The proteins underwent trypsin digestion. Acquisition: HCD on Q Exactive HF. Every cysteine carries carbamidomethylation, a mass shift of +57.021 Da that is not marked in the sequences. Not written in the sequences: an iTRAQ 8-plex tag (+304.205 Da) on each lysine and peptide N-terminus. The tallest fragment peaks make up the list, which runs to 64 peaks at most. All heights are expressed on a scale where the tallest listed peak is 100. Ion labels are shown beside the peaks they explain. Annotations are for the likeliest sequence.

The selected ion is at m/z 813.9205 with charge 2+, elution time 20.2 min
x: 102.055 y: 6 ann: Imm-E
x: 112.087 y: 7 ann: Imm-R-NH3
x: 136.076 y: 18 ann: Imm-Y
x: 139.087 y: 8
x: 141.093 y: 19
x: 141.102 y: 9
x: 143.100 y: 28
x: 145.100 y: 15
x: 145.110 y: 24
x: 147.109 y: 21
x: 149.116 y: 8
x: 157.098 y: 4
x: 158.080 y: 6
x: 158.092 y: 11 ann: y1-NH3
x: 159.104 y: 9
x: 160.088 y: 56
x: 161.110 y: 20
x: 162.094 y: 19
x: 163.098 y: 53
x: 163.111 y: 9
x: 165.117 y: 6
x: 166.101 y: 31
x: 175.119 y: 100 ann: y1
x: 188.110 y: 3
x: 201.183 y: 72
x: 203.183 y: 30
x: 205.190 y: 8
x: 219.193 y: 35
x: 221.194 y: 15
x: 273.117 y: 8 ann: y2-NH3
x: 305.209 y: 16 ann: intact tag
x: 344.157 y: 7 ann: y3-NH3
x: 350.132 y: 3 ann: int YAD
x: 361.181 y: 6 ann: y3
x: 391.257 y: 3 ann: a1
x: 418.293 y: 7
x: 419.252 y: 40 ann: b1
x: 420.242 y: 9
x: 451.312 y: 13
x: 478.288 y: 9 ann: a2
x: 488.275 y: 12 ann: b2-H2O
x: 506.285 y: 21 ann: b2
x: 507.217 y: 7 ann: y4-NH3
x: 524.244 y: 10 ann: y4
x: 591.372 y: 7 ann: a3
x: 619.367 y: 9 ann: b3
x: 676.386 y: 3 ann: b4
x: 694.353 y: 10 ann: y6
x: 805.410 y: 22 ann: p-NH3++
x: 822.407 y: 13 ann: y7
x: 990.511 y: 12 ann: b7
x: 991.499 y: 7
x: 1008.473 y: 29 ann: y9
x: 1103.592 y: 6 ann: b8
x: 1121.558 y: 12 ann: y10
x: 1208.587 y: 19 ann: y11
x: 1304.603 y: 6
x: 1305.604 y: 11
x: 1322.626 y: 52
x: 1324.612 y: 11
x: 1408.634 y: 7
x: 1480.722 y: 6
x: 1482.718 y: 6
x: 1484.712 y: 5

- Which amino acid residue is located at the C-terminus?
  R, arginine.

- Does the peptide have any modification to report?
  Negative.

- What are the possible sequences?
  NSIGEQGIYADR
Chance of being right: 99%

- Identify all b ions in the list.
  b1, b2, b3, b4, b7 and b8.